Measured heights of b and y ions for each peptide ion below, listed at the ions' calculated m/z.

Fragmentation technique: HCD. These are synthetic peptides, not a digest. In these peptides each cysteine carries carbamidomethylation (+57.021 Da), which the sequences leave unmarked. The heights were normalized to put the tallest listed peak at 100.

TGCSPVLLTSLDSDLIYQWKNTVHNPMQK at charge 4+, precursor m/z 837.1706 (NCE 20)
136.075 13 Imm-Y
147.113 6 y1+
159.076 11 b2+
319.107 24 b3+
406.139 31 b4+
602.260 4 b6+
691.854 7 y11++
701.354 7 y17+++
715.344 17 b7+
739.697 5 y18+++
754.366 14 y6+
806.402 10 y20+++
828.428 65 b8+
840.085 21 y21+++
877.779 16 y22+++
893.956 12 y14++
910.458 9 b24+++
915.474 21 y23+++
929.476 11 b9+
948.473 10 b25+++
950.499 6 y15++
954.483 8 y8+
980.848 100 y25+++
1008.012 7 y16++
1009.858 43 y26+++
1016.508 9 b10+
1051.528 18 y17++
1109.042 29 y18++
1165.583 13 y19++
1209.099 20 y20++
1259.623 17 y21++
1316.165 6 y22++
1372.707 5 y23++
1446.678 5 b14+

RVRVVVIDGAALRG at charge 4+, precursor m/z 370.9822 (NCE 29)
208.634 8 y4++
232.140 11 y2+
305.711 9 b5++
345.224 60 y3+
355.245 42 b6++
411.787 28 b7++
416.262 92 y4+
417.263 15 b12+++
469.297 70 b13+++
469.301 70 b8++
487.299 9 y5+
497.811 100 b9++
533.330 23 b10++
544.320 6 y6+
659.347 4 y7+

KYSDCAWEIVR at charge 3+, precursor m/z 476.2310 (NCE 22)
175.119 9 y1+
194.139 2 y3++
258.661 2 y4++
274.187 13 y2+
292.166 2 b2+
327.631 7 b5++
351.700 24 y5++
363.150 4 b6++
379.198 1 b3+
387.219 2 y6++
387.271 49 y3+
456.189 17 b7++
467.234 1 y7++
494.225 6 b4+
516.314 100 y4+
520.711 5 b8++
568.264 1 y9++
577.253 1 b9++
649.795 1 y10++
654.255 23 b5+
702.393 48 y5+
725.292 68 b6+
773.430 4 y6+
911.372 13 b7+
1040.414 5 b8+
1048.488 1 y8+
1153.498 1 b9+